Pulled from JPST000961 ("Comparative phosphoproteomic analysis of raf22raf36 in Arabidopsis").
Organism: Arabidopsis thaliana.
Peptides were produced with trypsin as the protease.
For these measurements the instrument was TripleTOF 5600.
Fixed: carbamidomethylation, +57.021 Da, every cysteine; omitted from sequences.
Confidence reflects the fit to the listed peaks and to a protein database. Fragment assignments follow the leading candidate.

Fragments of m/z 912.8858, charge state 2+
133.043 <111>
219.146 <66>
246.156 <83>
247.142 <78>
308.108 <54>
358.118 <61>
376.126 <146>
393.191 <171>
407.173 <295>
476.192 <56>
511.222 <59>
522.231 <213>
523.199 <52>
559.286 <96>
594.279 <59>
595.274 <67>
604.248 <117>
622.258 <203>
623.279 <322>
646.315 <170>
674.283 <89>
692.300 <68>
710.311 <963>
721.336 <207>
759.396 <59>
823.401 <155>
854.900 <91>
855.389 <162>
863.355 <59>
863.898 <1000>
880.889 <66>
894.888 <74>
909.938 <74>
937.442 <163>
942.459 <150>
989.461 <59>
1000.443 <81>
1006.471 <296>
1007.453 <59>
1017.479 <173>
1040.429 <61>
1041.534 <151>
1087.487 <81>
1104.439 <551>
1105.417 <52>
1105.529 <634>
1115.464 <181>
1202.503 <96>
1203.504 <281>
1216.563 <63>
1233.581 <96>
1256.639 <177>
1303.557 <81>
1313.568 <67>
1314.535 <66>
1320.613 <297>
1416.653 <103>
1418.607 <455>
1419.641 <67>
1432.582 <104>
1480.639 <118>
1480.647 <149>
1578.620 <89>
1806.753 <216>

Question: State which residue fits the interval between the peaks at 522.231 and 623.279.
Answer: Gap 101.048: threonine (T), residue mass 101.048.

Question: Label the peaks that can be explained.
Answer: y2 +AR (246.16); y3 +M(ox) (393.19); y4 +E (522.23); y5 +T (623.28); y6 +S (710.31); y7 +L (823.40); y8 +N (937.44); y9 +S(ph) (1104.44); y10 +V (1203.50); y12 +SQ (1418.61); y13 +C (1578.62); y14²⁺ +F (863.36); b2 +VF (247.14); b3 +C (407.17); b5 +SQ (622.26); b6 +V (721.34); b9 +S(ph)NL (1115.46); b10 +S (1202.50); b11 +T (1303.56); b12 +E (1432.58); y5-CH4SO (559.29); y6-CH4SO (646.32); y6-H2O (692.30); y7-CH4SO (759.40); y9-H3PO4 (1006.47); y10-H3PO4 (1105.53); y11-H3PO4 (1233.58); y11-H2O (1313.57); y11-NH3 (1314.54); y12-H3PO4 (1320.61); y13-H3PO4 (1480.65); b4-H2O (476.19); b5-H2O (604.25); b9-H3PO4 (1017.48); a2 (219.15); precursor-H3PO4²⁺ (863.90); precursor-CH4SO²⁺ (880.89); internal-FC (308.11); internal-CSQ-H2O (358.12); internal-CSQ (376.13); internal-FCSQ (523.20); immonium C(cam) (133.04)

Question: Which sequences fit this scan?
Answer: VFCSQVS(ph)NLSTEM(ox)AR
How sure: 99%

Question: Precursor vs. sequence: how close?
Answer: The mass error is -0.7 ppm, as the calculated m/z is 912.8864.

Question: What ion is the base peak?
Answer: m/z 863.898: precursor-H3PO4²⁺, the whole peptide after loss of phosphoric acid.

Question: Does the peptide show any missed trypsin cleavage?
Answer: No missed sites.

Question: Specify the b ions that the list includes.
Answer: b2, b3, b5, b6, b9, b10, b11 and b12.